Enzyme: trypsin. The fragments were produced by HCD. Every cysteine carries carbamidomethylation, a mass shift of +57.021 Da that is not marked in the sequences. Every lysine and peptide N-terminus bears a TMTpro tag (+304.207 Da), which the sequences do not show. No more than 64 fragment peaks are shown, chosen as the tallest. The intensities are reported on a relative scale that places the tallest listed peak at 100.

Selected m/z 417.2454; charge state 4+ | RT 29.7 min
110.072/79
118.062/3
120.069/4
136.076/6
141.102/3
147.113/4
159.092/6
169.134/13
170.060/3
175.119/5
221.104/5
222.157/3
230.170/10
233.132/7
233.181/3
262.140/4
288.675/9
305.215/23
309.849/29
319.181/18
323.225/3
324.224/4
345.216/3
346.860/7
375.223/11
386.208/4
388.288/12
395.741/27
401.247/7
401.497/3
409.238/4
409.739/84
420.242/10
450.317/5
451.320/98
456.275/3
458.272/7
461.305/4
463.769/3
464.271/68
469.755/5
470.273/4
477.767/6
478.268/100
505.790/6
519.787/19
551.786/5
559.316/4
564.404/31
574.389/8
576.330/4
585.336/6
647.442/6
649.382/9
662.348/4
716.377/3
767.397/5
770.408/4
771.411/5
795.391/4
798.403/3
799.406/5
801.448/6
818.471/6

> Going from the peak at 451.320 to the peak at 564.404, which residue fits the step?
The interval measures 113.084 and matches leucine or isoleucine (L/I), residue mass 113.084.

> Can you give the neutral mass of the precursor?
Result 1664.952 Da; calc: (m/z − 1.00728) × 4.

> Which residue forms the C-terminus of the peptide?
Lysine, i.e. K.

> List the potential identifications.
1. DRLEHM[Oxidation]LK, 99%

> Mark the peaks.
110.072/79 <imm H>
118.062/3 <none>
120.069/4 <none>
136.076/6 <none>
141.102/3 <none>
147.113/4 <none>
159.092/6 <none>
169.134/13 <none>
170.060/3 <none>
175.119/5 <none>
221.104/5 <none>
222.157/3 <none>
230.170/10 <none>
233.132/7 <none>
233.181/3 <none>
262.140/4 <none>
288.675/9 <b2^2+>
305.215/23 <cleaved tag>
309.849/29 <none>
319.181/18 <b5^3+>
323.225/3 <none>
324.224/4 <none>
345.216/3 <b3^2+>
346.860/7 <none>
375.223/11 <none>
386.208/4 <none>
388.288/12 <none>
395.741/27 <none>
401.247/7 <p-CH4SO^4+>
401.497/3 <p-CH4SO^4+ iso1>
409.238/4 <none>
409.739/84 <b4^2+>
420.242/10 <b1>
450.317/5 <none>
451.320/98 <y1>
456.275/3 <none>
458.272/7 <none>
461.305/4 <none>
463.769/3 <none>
464.271/68 <none>
469.755/5 <b5-NH3^2+>
470.273/4 <none>
477.767/6 <none>
478.268/100 <b5^2+>
505.790/6 <none>
519.787/19 <none>
551.786/5 <b6^2+>
559.316/4 <b2-NH3>
564.404/31 <y2>
574.389/8 <none>
576.330/4 <none>
585.336/6 <none>
647.442/6 <y3-CH4SO>
649.382/9 <none>
662.348/4 <none>
716.377/3 <none>
767.397/5 <none>
770.408/4 <none>
771.411/5 <none>
795.391/4 <none>
798.403/3 <none>
799.406/5 <none>
801.448/6 <b4-NH3>
818.471/6 <b4>

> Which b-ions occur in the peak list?
b1, b2, b3, b4, b5 and b6.

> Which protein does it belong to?
Asparaginyl-tRNA synthetase (NARS2, Q96I59, Homo sapiens), residues 308 to 315.

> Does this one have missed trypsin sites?
missed=1; after R2.

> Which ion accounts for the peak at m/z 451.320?
The ion at m/z 451.320 is y1, corresponding to the last residue (K), charge 1+.